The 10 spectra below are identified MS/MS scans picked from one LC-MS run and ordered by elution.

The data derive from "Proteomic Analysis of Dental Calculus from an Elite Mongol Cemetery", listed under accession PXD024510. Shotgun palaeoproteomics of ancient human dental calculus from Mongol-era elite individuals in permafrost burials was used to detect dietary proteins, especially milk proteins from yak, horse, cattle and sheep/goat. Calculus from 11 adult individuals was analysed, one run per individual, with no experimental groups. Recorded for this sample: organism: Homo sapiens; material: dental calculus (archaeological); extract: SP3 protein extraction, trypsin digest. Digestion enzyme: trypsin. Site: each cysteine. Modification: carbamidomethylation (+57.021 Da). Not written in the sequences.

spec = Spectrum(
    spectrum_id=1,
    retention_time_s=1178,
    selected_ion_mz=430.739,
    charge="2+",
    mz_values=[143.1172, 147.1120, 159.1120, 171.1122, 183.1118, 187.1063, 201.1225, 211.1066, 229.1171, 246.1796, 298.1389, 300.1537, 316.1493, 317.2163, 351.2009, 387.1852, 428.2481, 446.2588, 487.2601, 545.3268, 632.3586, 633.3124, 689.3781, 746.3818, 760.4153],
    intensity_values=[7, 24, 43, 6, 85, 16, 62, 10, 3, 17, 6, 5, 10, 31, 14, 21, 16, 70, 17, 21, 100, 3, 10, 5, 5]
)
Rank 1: EVSVEAVK, very likely
Matched intensity: 77%
Measured neutral mass: 859.463 Da
Fragment matches:
m/z 147.1120: y1
m/z 246.1796: y2
m/z 317.2163: y3
m/z 446.2588: y4
m/z 545.3268: y5
m/z 632.3586: y6
m/z 229.1171: b2
m/z 316.1493: b3
m/z 428.2481: y4-H2O
m/z 211.1066: b2-H2O
m/z 298.1389: b3-H2O
m/z 201.1225: a2
m/z 143.1172: internal-AV-CO
m/z 159.1120: internal-VS-CO
m/z 171.1122: internal-AV
m/z 187.1063: internal-VS
m/z 300.1537: internal-VEA
m/z 387.1852: internal-SVEA

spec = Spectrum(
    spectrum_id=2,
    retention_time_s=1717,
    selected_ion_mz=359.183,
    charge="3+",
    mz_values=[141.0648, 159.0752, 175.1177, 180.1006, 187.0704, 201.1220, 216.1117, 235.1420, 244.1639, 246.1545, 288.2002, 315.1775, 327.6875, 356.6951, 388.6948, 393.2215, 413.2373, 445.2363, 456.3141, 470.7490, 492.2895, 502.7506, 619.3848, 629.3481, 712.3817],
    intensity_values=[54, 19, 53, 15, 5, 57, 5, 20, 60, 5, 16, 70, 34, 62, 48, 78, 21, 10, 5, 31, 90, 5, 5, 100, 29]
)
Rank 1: ADIM[Oxidation]HVFAR, near certain
Matched intensity: 70%
Measured neutral mass: 1074.527 Da
Fragment matches:
m/z 175.1177: y1
m/z 246.1545: y2
m/z 393.2215: y3
m/z 492.2895: y4
m/z 629.3481: y5
m/z 315.1775: y5²⁺
m/z 388.6948: y6²⁺
m/z 445.2363: y7²⁺
m/z 502.7506: y8²⁺
m/z 187.0704: b2
m/z 712.3817: y6-CH4SO
m/z 356.6951: y6-CH4SO²⁺
m/z 413.2373: y7-CH4SO²⁺
m/z 470.7490: y8-CH4SO²⁺
m/z 159.0752: a2

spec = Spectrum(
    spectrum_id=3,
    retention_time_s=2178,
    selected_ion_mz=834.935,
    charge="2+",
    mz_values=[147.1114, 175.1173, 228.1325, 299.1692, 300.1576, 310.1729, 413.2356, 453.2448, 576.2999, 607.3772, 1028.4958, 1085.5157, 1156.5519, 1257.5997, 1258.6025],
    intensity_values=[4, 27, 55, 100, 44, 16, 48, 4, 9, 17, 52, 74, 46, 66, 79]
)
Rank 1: INAITAGPGQEAELER, very likely
Matched intensity: 78%
Measured neutral mass: 1667.855 Da
Fragment matches:
m/z 175.1173: y1
m/z 1028.4958: y9
m/z 1085.5157: y10
m/z 1156.5519: y11
m/z 1257.5997: y12
m/z 228.1325: b2
m/z 299.1692: b3
m/z 1258.6025: y12 M+1

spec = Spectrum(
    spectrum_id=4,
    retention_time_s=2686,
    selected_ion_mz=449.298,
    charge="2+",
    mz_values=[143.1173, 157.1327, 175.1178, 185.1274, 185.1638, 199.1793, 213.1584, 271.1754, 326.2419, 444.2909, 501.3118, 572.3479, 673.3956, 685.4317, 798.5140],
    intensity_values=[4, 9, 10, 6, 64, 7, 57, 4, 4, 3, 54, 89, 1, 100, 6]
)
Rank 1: VLIAGGVLR, very likely
Matched intensity: 97%
Measured neutral mass: 896.581 Da
Fragment matches:
m/z 175.1178: y1
m/z 444.2909: y4
m/z 501.3118: y5
m/z 572.3479: y6
m/z 685.4317: y7
m/z 798.5140: y8
m/z 213.1584: b2
m/z 326.2419: b3
m/z 271.1754: y2-NH3
m/z 185.1638: a2
m/z 157.1327: internal-IA-CO
m/z 185.1274: internal-IA

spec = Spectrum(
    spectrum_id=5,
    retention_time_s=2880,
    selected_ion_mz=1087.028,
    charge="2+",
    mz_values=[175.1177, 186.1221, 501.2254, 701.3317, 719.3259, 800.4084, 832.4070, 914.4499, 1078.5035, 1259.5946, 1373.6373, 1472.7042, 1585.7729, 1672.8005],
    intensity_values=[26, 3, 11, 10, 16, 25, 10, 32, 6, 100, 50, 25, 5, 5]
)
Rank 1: GKAEDSIVNPGCIISGGEVDR, very likely
Matched intensity: 95%
Measured neutral mass: 2172.041 Da
Fragment matches:
m/z 175.1177: y1
m/z 719.3259: y7
m/z 832.4070: y8
m/z 1259.5946: y12
m/z 1373.6373: y13
m/z 1472.7042: y14
m/z 1585.7729: y15
m/z 186.1221: b2
m/z 501.2254: b5
m/z 800.4084: b8
m/z 914.4499: b9
m/z 1078.5035: prec-NH3²⁺

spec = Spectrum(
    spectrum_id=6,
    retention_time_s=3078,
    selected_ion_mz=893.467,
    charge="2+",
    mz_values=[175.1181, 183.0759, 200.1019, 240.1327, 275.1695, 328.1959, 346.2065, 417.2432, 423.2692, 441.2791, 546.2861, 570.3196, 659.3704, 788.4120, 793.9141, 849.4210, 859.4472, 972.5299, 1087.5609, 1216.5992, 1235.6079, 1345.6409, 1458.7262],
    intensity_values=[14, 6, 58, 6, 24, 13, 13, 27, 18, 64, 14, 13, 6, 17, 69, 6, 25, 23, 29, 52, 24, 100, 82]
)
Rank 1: AQKLEEDLAELEAAGAK, near certain
Matched intensity: 94%
Measured neutral mass: 1784.919 Da
Fragment matches:
m/z 275.1695: y3
m/z 346.2065: y4
m/z 417.2432: y5
m/z 546.2861: y6
m/z 659.3704: y7
m/z 788.4120: y8
m/z 859.4472: y9
m/z 972.5299: y10
m/z 1087.5609: y11
m/z 1216.5992: y12
m/z 1345.6409: y13
m/z 1458.7262: y14
m/z 793.9141: y15²⁺
m/z 200.1019: b2
m/z 328.1959: b3
m/z 441.2791: b4
m/z 570.3196: b5
m/z 849.4210: y16-NH3²⁺
m/z 183.0759: b2-NH3
m/z 423.2692: b4-H2O

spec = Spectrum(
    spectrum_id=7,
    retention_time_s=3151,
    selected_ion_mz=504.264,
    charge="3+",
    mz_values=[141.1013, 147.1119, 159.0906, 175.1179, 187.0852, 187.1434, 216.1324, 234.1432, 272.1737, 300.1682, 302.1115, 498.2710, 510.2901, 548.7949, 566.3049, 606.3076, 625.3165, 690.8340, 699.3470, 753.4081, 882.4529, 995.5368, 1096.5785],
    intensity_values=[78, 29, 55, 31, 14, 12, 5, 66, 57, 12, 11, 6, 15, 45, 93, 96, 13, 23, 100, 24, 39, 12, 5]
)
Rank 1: VWETLEKDYLSK, near certain
Matched intensity: 37%
Measured neutral mass: 1509.770 Da
Fragment matches:
m/z 147.1119: y1
m/z 234.1432: y2
m/z 510.2901: y4
m/z 625.3165: y5
m/z 753.4081: y6
m/z 882.4529: y7
m/z 995.5368: y8
m/z 498.2710: y8²⁺
m/z 1096.5785: y9
m/z 548.7949: y9²⁺
m/z 216.1324: y2-H2O
m/z 159.0906: immonium W

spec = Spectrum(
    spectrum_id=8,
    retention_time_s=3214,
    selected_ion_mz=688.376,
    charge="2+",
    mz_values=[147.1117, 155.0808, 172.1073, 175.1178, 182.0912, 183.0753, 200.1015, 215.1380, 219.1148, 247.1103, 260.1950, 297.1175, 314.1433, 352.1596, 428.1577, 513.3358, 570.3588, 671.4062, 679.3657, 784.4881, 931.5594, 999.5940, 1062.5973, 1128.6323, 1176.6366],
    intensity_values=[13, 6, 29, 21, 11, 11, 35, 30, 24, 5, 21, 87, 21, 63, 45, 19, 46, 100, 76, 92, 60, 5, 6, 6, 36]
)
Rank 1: QANMFITGPGVIK, near certain
Matched intensity: 86%
Measured neutral mass: 1374.737 Da
Fragment matches:
m/z 147.1117: y1
m/z 260.1950: y2
m/z 513.3358: y5
m/z 570.3588: y6
m/z 671.4062: y7
m/z 784.4881: y8
m/z 931.5594: y9
m/z 1062.5973: y10
m/z 1176.6366: y11
m/z 200.1015: b2
m/z 314.1433: b3
m/z 182.0912: b2-H2O
m/z 183.0753: b2-NH3
m/z 297.1175: b3-NH3
m/z 428.1577: b4-NH3
m/z 172.1073: a2
m/z 679.3657: prec-H2O²⁺
m/z 155.0808: internal-GP
m/z 215.1380: internal-IT

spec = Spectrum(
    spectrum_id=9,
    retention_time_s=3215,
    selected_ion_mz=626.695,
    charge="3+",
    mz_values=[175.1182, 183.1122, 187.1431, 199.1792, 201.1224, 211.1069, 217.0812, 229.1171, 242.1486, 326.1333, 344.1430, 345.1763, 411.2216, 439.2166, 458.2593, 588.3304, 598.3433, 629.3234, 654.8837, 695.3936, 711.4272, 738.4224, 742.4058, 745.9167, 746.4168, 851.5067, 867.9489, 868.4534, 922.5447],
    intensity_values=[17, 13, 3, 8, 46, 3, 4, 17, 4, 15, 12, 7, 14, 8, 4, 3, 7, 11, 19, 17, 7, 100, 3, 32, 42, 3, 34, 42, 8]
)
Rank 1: EVDIIITTAAIPGKPSPR, near certain
Matched intensity: 54%
Measured neutral mass: 1877.063 Da
Fragment matches:
m/z 175.1182: y1
m/z 738.4224: y7
m/z 851.5067: y8
m/z 922.5447: y9
m/z 598.3433: y12²⁺
m/z 654.8837: y13²⁺
m/z 711.4272: y14²⁺
m/z 229.1171: b2
m/z 344.1430: b3
m/z 211.1069: b2-H2O
m/z 326.1333: b3-H2O
m/z 439.2166: b4-H2O
m/z 201.1224: a2
m/z 345.1763: internal-TTAA

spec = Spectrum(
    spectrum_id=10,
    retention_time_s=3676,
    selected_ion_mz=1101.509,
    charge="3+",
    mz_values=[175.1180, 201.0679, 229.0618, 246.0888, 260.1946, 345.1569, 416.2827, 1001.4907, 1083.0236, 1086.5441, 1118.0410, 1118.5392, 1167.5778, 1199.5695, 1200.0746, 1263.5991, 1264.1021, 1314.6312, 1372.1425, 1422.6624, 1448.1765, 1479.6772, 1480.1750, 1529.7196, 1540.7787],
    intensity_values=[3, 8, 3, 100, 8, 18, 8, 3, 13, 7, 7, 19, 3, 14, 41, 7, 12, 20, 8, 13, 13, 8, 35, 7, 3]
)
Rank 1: MNVDTDTQYAYTRPVAGWM[Oxidation]YTNYEGVLK, very likely
Matched intensity: 51%
Measured neutral mass: 3301.505 Da
Fragment matches:
m/z 260.1946: y2
m/z 416.2827: y4
m/z 1086.5441: y9
m/z 1118.0410: y19²⁺
m/z 1199.5695: y20²⁺
m/z 1263.5991: y21²⁺
m/z 1479.6772: y25²⁺
m/z 246.0888: b2
m/z 345.1569: b3
m/z 1167.5778: y20-CH4SO²⁺
m/z 229.0618: b2-NH3
m/z 1264.1021: y21²⁺ M+1